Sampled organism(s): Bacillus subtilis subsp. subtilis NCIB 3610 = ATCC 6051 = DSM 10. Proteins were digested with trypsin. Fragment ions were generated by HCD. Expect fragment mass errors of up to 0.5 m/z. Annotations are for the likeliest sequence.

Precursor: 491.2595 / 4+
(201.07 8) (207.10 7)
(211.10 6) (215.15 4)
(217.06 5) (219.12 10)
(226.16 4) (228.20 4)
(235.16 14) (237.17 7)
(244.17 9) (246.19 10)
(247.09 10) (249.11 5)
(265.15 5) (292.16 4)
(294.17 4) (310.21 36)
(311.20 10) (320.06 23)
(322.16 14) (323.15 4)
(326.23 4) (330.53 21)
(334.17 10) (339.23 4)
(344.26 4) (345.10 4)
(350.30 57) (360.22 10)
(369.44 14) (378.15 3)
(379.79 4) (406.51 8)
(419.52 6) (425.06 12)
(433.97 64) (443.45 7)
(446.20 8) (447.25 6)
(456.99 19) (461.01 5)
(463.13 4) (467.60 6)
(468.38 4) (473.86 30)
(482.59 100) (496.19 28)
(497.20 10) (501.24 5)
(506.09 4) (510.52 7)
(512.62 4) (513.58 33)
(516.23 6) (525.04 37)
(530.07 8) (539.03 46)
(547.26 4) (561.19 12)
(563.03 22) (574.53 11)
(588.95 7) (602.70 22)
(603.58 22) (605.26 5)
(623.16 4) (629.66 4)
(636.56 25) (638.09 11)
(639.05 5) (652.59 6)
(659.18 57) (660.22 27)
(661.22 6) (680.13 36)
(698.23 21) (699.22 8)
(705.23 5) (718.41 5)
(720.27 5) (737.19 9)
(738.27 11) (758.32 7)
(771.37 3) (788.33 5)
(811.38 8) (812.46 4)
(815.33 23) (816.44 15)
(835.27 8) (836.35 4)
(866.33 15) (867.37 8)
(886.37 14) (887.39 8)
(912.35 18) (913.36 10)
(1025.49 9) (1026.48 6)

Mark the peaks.
y2+ +YK = 310.21 | y3+ +W = 496.19 | y4+ +Y = 659.18 | y5+ +V = 758.32 | y6+ +G = 815.33 | y7+ +A = 886.37 | b2+ +KD = 244.17 | b5+ +GSL = 501.24 | b7+ +HV = 737.19 | b8+ +E = 866.33 | b8++ = 433.97 | b9++ +P = 482.59 | b10++ +I = 539.03 | b11++ +A = 574.53 | b12++ +G = 602.70 | b7-NH3+ = 720.27 | y3+ M+1 = 497.20 | y4+ M+1 = 660.22 | y6+ M+1 = 816.44 | b8+ M+1 = 867.37 | y7+ M+1 = 887.39

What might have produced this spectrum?
KDGSLHVEPIAGVYWYK, probability 99%